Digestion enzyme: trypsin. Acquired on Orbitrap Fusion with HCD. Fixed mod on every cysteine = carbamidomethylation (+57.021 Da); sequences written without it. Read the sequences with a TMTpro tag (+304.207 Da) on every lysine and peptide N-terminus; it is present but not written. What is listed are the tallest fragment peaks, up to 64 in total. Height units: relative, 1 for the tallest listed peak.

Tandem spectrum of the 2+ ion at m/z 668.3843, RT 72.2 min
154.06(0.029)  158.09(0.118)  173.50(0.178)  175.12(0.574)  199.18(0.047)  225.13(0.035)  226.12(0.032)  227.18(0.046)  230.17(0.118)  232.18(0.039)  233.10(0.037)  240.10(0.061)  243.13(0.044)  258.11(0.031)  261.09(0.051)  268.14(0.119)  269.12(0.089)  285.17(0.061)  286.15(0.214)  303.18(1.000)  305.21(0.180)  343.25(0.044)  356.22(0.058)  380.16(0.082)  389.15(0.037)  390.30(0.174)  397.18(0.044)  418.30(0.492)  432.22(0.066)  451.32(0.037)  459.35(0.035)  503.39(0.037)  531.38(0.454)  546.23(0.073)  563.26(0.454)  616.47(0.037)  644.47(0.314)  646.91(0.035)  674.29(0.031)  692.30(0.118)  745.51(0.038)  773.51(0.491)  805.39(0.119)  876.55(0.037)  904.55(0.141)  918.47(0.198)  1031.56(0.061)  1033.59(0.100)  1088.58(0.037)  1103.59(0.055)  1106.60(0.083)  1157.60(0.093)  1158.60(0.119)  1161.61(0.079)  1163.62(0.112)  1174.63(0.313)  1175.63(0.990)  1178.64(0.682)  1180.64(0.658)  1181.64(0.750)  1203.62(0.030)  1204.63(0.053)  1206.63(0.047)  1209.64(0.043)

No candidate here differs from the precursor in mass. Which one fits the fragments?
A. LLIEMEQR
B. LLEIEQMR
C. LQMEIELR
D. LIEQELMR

A
Looking at matched b and y ions, we get 13 for A, 7 for B, 3 for C and 5 for D.

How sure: secure, 99%
Explained peaks: y1 +R at 175.12 | y2 +Q at 303.18 | y3 +E at 432.22 | y4 +M at 563.26 | y5 +E at 692.30 | y6 +I at 805.39 | y7 +L at 918.47 | b1 +L at 418.30 | b2 +L at 531.38 | b3 +I at 644.47 | b4 +E at 773.51 | b5 +M at 904.55 | b6 +E at 1033.59 | y1-NH3 at 158.09 | y2-H2O at 285.17 | y2-NH3 at 286.15 | y4-NH3 at 546.23 | y5-H2O at 674.29 | a1 at 390.30 | a2 at 503.39 | a3 at 616.47 | a4 at 745.51 | a5 at 876.55 | int. LI-CO at 199.18 | int. LI at 227.18 | int. EM-CO at 233.10 | int. EQ-H2O at 240.10 | int. IE at 243.13 | int. EQ at 258.11 | int. EM at 261.09 | int. LIE at 356.22 | int. MEQ at 389.15 | cleaved tag at 305.21